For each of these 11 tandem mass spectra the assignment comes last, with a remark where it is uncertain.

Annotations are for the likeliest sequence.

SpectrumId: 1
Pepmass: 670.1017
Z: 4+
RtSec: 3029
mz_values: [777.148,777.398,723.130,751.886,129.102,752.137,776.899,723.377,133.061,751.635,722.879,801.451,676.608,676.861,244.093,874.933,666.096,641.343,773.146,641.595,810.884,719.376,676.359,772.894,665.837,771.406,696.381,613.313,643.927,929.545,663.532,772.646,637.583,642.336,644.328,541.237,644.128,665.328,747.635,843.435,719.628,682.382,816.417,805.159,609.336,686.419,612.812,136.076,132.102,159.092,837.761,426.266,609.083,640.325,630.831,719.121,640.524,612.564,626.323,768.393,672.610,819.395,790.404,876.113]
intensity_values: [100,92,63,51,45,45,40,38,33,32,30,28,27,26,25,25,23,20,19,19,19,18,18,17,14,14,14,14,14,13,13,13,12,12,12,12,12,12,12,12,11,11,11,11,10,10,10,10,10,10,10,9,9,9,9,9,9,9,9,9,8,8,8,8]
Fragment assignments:
132.10  y1
136.08  imm(Y)
609.08  y20⁴⁺
609.34  y20⁴⁺ iso1
626.32  b15³⁺
641.34  y21⁴⁺
641.60  y21⁴⁺ iso1
665.33  b11²⁺
686.42  y6
801.45  y7
810.88  b13²⁺
816.42  b20³⁺
874.93  b14²⁺
929.55  y8
Candidate peptides: {"DEGTQRRQVVC(cam)YQKKDGRIEVL": 0.90}
Molecular formula: C112H189N37O37S
Theoretical neutral mass: 2676.3766 Da
Error: +0.4 ppm
Observed mass: 2676.378 Da

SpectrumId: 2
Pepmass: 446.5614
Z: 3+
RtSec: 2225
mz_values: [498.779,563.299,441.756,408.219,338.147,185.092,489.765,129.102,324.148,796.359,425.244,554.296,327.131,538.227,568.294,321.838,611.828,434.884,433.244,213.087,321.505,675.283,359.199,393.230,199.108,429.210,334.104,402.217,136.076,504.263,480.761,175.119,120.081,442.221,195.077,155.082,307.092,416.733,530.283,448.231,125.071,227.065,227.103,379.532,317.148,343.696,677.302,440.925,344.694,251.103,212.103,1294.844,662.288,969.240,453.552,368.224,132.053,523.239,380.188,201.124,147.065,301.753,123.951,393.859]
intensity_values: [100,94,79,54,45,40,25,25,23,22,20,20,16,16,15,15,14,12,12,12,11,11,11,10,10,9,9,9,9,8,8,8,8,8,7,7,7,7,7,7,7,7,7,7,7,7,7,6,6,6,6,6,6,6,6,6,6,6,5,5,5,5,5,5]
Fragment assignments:
120.08  imm(F)
185.09  a2
195.08  b2-H2O
199.11  internal PE-CO
212.10  internal NP
213.09  b2
227.10  internal PE
343.70  y5²⁺
393.23  y6²⁺
408.22  y10³⁺
433.24  y7-NH3²⁺
441.76  y7²⁺
442.22  y3-NH3
498.78  y8²⁺
530.28  y4
554.30  y9-H2O²⁺
563.30  y9²⁺
611.83  y10²⁺
Candidate peptides: {"DPENPVRAHRF": 0.99}
Molecular formula: C58H88N20O17
Theoretical neutral mass: 1336.6636 Da
Error: -0.9 ppm
Observed mass: 1336.662 Da

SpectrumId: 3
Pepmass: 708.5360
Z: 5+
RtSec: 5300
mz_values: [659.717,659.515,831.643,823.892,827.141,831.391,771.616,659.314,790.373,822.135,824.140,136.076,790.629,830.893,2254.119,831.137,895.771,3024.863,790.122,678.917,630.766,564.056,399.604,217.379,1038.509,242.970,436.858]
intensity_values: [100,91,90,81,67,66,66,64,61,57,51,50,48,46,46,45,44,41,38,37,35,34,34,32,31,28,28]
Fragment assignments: none
Candidate peptides: unidentified
Observed mass: 3537.644 Da

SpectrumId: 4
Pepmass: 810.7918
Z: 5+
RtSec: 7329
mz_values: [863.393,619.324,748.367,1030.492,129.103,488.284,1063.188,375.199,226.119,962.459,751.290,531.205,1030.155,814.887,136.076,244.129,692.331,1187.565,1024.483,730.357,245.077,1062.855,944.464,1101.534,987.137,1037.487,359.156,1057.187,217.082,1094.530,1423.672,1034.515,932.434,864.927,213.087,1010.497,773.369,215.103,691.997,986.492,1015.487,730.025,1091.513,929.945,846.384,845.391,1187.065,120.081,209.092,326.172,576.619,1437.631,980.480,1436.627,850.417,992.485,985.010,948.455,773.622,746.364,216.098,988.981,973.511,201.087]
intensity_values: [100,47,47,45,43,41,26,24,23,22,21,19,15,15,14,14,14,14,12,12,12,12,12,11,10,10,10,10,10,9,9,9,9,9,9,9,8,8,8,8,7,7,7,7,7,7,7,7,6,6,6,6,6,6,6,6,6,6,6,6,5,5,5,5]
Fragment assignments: none
Candidate peptides: unknown
Observed mass: 4048.923 Da

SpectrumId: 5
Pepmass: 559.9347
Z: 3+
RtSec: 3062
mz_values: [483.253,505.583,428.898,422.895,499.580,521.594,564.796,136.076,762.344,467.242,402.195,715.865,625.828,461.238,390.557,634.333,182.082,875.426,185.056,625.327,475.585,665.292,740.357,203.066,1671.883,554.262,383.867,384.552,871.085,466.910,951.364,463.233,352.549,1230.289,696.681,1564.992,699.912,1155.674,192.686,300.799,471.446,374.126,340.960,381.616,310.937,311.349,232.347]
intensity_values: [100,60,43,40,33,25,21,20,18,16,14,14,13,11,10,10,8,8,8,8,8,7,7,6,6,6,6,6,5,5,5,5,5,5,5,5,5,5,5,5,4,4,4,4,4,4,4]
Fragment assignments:
136.08  imm(Y)
182.08  y1
203.07  a2
402.20  b6²⁺
428.90  y10³⁺
483.25  y11³⁺
521.59  y12³⁺
554.26  precursor-NH3³⁺
564.80  y9²⁺
625.33  b10-NH3²⁺
634.33  y10-NH3²⁺
665.29  y5
715.87  y11-NH3²⁺
740.36  b12-NH3²⁺
762.34  y6
875.43  y7
Candidate peptides: {"DDYRPRLPPRDDY": 0.90}
Molecular formula: C73H108N22O24
Theoretical neutral mass: 1676.7907 Da
Error: -5.0 ppm
Observed mass: 1676.782 Da

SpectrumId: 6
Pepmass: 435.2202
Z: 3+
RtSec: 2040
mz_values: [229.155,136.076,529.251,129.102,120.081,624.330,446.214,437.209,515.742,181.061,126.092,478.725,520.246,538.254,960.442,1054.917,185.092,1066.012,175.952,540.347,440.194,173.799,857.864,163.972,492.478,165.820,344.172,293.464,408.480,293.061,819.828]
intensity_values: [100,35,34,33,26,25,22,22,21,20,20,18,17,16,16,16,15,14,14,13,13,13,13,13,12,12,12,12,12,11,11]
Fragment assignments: none
Candidate peptides: unknown
Observed mass: 1302.639 Da

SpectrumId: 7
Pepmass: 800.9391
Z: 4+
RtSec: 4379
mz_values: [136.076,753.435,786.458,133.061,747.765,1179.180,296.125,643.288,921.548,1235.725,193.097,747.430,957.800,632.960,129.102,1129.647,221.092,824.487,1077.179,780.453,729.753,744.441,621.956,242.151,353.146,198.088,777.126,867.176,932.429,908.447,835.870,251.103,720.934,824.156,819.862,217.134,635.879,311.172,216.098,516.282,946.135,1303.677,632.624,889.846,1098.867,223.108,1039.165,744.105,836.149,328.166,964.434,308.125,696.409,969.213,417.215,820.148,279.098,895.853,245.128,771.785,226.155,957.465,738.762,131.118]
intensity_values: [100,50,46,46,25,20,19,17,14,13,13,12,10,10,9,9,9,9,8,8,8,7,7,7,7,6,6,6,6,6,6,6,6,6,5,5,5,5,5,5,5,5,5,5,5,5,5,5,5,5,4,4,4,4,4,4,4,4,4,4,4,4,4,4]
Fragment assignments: none
Candidate peptides: unassigned
Observed mass: 3199.727 Da

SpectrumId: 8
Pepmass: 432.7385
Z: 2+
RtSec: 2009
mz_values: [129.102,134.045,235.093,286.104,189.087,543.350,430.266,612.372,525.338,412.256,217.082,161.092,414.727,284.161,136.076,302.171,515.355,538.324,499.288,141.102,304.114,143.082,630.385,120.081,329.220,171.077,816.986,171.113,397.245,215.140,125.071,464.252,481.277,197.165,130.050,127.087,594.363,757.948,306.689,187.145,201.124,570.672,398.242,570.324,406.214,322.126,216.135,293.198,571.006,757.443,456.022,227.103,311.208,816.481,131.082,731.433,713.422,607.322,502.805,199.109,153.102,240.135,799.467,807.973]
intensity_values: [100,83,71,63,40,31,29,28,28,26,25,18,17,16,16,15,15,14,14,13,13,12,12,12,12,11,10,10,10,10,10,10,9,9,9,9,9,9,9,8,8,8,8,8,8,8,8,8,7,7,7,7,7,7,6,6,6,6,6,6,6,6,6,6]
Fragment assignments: none
Candidate peptides: unknown
Observed mass: 863.462 Da

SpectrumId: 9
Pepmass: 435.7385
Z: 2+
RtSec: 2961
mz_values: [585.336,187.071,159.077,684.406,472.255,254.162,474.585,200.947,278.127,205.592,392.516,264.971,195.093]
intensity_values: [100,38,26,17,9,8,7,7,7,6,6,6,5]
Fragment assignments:
159.08  a2
187.07  b2
254.16  internal PR
585.34  y5
684.41  y6
Candidate peptides: {"DAVPRAEL": 0.80}
Observed mass: 869.462 Da

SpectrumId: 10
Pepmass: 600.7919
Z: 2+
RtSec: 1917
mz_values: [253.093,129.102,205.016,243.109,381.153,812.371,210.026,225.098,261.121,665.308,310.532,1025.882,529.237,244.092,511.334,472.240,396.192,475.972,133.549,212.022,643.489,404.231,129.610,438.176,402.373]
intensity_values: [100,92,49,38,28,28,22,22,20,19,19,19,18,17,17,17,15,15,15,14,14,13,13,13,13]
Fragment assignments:
225.10  a2
243.11  y2-H2O
244.09  y2-NH3
253.09  b2
261.12  y2
381.15  b3
404.23  internal FKQ
438.18  b4
665.31  b6
812.37  b7
Candidate peptides: {"DHQGINFKQN": 0.99}
Molecular formula: C51H77N17O17
Theoretical neutral mass: 1199.5683 Da
Error: +0.8 ppm
Observed mass: 1199.569 Da

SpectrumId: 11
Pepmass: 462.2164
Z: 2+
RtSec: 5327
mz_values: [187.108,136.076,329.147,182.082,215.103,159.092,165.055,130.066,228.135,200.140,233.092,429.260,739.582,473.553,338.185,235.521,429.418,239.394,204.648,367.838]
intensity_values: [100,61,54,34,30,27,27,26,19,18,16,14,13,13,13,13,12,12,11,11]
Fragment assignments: none
Candidate peptides: no confident match
Observed mass: 922.418 Da

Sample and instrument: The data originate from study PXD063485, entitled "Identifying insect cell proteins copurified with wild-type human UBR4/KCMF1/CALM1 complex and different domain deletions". The sample material stems from Trichoplusia ni. Conditions of this sample: strain: High Five cells; material: purified recombinant human UBR4/KCMF1/CALM1 complex with copurified insect proteins; extract: HisTrap affinity and size-exclusion purification. The enzyme used for digestion was Asp-N. Note that the data were acquired on Orbitrap Exploris 480 with HCD fragmentation.